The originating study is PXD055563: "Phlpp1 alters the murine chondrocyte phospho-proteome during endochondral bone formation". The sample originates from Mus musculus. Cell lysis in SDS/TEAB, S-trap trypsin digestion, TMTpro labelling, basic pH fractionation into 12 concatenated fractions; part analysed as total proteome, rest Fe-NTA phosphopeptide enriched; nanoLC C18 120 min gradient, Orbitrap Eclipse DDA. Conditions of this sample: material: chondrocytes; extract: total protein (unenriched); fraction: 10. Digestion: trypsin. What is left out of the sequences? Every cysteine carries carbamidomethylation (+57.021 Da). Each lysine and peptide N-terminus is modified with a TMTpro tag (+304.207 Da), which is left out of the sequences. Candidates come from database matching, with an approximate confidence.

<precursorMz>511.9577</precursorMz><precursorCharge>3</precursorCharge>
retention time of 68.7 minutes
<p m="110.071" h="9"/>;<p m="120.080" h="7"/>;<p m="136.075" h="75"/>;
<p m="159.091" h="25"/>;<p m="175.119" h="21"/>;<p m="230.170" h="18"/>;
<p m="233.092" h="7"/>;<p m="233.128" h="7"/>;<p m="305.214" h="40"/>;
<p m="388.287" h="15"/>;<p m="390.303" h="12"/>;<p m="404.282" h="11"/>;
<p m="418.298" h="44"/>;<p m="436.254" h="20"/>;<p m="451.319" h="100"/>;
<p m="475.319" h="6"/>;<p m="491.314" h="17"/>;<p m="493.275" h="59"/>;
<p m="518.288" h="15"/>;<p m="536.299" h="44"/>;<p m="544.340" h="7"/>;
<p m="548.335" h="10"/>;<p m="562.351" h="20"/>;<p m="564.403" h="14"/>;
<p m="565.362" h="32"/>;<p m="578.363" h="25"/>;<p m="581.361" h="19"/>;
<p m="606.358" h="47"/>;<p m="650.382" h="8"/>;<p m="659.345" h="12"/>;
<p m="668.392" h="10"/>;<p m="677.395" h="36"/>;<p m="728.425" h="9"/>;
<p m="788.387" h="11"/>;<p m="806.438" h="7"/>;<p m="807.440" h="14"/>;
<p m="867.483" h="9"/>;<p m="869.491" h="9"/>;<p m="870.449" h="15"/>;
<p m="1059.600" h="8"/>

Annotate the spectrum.
136.075 (Y immonium), 305.214 (whole tag), 436.254 (b1), 451.319 (y1), 493.275 (b2), 548.335 (y2-NH3), 565.362 (y2), 578.363 (a3), 606.358 (b3), 677.395 (b4), 728.425 (y3), 806.438 (b5)

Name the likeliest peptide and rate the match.
MGIAEYNK (prob. 0.99)

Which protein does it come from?
Isoleucine--tRNA ligase, cytoplasmic (Iars1, Q8BU30), residues 111 to 118.

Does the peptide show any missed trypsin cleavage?
No, none.

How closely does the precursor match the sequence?
Theoretical m/z 511.9579; mass error -0.3 ppm.

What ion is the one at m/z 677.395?
m/z 677.395 corresponds to b4, i.e. the first 4 residues (MGIA), charge 1+.